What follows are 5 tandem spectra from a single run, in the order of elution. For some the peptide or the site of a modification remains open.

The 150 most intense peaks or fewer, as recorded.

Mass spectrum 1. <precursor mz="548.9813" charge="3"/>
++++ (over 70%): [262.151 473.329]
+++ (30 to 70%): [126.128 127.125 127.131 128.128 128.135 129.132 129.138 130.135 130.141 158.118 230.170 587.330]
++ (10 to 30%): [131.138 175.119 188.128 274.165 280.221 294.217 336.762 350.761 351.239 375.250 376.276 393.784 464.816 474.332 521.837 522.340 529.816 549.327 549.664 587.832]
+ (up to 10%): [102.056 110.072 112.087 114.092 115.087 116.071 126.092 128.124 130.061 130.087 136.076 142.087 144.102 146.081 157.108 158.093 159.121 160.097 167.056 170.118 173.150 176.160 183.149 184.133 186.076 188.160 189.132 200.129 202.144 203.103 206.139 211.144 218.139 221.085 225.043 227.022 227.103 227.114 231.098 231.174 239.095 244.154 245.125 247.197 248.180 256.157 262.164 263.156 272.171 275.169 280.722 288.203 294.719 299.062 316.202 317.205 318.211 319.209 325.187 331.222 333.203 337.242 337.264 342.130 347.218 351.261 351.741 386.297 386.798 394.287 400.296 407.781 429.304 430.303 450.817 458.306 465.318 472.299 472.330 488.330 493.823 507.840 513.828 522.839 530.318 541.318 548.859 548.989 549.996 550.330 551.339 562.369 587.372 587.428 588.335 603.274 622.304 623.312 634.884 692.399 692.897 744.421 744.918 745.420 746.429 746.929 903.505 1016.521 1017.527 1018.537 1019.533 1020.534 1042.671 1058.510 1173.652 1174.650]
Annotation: -
Proposed peptide: unidentified

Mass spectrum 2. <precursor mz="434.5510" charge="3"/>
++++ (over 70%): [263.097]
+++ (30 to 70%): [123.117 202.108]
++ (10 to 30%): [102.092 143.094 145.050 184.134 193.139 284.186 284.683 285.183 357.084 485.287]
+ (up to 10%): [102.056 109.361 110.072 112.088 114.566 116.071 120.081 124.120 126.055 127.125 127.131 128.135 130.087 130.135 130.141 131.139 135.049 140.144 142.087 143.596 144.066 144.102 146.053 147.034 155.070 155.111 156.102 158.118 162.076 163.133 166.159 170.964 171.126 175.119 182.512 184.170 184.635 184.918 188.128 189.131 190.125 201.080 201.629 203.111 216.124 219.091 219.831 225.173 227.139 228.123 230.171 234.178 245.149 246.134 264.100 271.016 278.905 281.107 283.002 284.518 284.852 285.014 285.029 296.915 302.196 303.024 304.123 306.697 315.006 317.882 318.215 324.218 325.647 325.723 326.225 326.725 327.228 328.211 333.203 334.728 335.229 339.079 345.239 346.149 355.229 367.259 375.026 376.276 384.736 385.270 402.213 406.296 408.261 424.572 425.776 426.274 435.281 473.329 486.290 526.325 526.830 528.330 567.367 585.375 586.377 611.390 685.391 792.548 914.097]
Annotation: -
Proposed peptide: no reliable match

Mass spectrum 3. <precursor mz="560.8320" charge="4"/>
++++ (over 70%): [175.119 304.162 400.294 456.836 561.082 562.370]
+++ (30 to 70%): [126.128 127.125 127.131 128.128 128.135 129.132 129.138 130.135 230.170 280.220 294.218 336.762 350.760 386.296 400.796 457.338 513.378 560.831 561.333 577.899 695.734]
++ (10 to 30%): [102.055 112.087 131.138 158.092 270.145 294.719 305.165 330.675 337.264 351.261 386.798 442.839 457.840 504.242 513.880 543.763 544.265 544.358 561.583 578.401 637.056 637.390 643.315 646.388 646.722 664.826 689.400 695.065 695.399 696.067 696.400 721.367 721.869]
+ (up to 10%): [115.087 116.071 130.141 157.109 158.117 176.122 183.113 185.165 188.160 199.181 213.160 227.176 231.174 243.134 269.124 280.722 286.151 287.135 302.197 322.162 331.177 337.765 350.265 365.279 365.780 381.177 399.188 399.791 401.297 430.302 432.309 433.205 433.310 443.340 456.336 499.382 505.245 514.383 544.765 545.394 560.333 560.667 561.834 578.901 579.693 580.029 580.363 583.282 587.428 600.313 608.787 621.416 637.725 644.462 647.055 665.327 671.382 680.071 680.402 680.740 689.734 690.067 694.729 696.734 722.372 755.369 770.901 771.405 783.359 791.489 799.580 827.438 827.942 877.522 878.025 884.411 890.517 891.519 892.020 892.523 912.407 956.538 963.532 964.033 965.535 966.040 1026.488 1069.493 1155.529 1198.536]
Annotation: -
Proposed peptide: unknown

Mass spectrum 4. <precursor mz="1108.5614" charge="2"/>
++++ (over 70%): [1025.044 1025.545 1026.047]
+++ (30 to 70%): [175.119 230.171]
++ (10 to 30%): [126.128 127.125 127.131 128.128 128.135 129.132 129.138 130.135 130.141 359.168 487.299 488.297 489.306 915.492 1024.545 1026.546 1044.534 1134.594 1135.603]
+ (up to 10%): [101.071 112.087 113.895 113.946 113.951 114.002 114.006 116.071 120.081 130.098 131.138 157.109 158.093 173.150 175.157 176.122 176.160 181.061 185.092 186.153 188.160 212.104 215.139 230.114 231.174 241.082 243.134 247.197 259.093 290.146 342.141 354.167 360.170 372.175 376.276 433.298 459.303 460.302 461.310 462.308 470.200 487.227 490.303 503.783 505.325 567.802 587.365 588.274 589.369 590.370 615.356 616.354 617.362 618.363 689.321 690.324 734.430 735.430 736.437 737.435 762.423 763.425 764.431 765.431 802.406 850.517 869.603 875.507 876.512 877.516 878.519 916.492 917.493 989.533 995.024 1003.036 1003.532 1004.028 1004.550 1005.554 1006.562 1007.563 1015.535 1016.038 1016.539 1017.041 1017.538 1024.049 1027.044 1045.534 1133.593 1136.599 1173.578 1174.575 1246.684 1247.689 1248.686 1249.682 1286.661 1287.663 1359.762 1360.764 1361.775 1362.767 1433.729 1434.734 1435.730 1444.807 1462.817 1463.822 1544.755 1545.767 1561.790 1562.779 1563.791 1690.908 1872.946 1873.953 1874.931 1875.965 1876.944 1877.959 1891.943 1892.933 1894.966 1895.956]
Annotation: -
Proposed peptide: none found

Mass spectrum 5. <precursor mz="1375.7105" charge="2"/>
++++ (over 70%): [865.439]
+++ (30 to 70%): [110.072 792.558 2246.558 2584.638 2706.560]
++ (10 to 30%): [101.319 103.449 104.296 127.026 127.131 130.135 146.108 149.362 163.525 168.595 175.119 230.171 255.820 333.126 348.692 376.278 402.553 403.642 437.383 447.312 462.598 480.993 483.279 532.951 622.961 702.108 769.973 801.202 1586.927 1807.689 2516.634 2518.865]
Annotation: -
Proposed peptide: unidentified

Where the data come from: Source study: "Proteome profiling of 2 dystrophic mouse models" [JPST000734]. The sample material stems from Mus musculus. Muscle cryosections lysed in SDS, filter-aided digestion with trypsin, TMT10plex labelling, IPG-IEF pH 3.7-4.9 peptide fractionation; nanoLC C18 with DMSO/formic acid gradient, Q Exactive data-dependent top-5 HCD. Sample conditions: strain: C57BL/6 background; material: tibialis anterior muscle; health: mixed: healthy and Duchenne muscular dystrophy models; time: 16 weeks of age; multiplexed genotypes: wild type, mdx, mdx52 (3 mice each); fraction: IEF fraction 63. Cleaved with trypsin. Fragmentation was carried out by HCD, with Q Exactive as the instrument.